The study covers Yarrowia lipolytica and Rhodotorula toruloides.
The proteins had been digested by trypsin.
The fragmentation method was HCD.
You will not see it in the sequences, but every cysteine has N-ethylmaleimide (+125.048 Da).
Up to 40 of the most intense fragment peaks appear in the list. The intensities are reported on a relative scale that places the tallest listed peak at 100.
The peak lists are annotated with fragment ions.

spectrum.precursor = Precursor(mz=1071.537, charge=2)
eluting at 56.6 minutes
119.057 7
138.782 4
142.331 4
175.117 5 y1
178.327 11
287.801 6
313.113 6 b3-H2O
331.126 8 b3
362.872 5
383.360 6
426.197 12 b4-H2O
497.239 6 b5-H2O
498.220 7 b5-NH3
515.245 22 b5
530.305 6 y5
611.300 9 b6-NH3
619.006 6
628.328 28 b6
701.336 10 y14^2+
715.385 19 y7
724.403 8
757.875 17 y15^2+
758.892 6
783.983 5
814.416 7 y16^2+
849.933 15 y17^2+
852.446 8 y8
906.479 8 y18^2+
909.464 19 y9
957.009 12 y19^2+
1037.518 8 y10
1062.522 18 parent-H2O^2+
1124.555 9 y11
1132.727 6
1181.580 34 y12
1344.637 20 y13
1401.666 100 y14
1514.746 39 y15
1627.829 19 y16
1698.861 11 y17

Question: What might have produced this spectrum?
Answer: NDTLALIGYGSQGHGQGLNAR [99%]

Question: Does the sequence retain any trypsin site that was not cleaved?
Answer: Missed cleavages: none.

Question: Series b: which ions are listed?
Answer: b3, b5 and b6.